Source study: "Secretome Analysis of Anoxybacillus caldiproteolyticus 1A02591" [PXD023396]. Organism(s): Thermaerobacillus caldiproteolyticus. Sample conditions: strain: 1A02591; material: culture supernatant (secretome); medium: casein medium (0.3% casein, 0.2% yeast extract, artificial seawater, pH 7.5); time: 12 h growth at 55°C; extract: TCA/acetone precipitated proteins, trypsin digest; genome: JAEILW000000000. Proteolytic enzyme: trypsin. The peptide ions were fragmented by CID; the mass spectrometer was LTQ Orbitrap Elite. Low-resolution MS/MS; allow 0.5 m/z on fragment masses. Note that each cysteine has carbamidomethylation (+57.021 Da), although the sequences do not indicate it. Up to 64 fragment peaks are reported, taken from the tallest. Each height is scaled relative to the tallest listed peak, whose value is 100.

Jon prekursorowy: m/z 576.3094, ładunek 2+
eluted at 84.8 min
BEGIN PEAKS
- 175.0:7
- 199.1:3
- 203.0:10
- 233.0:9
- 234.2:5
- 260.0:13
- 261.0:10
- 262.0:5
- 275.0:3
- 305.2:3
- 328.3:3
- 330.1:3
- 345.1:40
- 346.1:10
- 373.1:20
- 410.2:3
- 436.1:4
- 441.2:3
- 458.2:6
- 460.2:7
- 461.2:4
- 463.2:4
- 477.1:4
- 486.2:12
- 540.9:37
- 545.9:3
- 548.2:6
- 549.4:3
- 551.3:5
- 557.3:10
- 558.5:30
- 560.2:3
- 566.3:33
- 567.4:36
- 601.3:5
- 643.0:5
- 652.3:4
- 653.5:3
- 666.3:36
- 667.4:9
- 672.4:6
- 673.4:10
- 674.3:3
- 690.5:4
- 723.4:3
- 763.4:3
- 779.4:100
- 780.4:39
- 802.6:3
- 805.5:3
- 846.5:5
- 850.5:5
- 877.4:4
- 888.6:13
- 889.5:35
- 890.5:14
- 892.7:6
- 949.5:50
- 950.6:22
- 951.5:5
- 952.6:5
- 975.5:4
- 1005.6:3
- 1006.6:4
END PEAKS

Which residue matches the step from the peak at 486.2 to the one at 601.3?
Spacing 115.1 -> aspartate (D), residue mass 115.0.

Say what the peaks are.
779.4: y6, 949.5: y8, 345.1: a4, 780.4: y6 isotope, 540.9: y9++, 567.4: parent-H2O++, 666.3: y5, 950.6: y8 isotope, 373.1: b4, 260.0: b3, 486.2: b5, 203.0: b2, 667.4: y5 isotope, 175.0: a2, 458.2: a5, 551.3: y4, 601.3: b6, 877.4: b8, 275.0: y2, 1005.6: b9

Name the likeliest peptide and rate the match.
1. AMGIIDYLQK (confident)

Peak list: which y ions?
y2, y4, y5, y6, y8 and y9.

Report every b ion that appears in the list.
b2, b3, b4, b5, b6, b8 and b9.

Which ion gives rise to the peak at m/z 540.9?
It is y9++ at m/z 540.9: the last 9 residues (MGIIDYLQK), charge 2+.

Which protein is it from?
Glyoxylase-like metal-dependent hydrolase (Beta-lactamase superfamily II) (HNR31_002097, A0A7V9Z7D7), residues 307 to 316.